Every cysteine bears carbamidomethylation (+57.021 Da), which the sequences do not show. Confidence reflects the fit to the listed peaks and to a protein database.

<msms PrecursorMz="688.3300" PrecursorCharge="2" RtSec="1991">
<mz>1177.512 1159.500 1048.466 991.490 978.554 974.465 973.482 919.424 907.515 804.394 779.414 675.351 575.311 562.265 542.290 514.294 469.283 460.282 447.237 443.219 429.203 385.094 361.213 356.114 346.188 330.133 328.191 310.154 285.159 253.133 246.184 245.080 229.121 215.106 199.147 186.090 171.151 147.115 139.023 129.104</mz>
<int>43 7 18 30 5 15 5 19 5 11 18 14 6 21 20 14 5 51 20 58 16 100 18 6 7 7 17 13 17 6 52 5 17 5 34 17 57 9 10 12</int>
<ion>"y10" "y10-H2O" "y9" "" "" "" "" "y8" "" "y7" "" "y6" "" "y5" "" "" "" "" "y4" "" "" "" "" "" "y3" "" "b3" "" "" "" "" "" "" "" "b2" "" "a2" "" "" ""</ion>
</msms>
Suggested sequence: VVEEDELDTGNR - 0.99
Molecular formula: C55H90N16O25 | Calculated mass: 1374.6263 Da | Backbone bonds with an ion: 8 of 11 | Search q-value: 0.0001 | Source protein: 3-dehydroquinate synthase (aroB, A0AAW9K1I0) | Location: 227-238 | Protein's organism: Carnobacterium maltaromaticum | Neutral mass: 1374.645 Da | Residues the ladder does not order: G10-R12

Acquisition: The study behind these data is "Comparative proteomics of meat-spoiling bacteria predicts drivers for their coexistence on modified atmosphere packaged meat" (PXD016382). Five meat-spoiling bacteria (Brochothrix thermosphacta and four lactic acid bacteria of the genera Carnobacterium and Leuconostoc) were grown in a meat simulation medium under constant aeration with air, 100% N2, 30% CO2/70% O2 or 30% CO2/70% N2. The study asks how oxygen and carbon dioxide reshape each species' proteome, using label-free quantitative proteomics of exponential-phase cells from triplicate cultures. Sample details: material: bacterial cells; medium: meat simulation medium; time: exponential growth phase. Peptides were generated by digestion with trypsin. The instrument in this experiment was Q Exactive HF-X; ions were fragmented by HCD.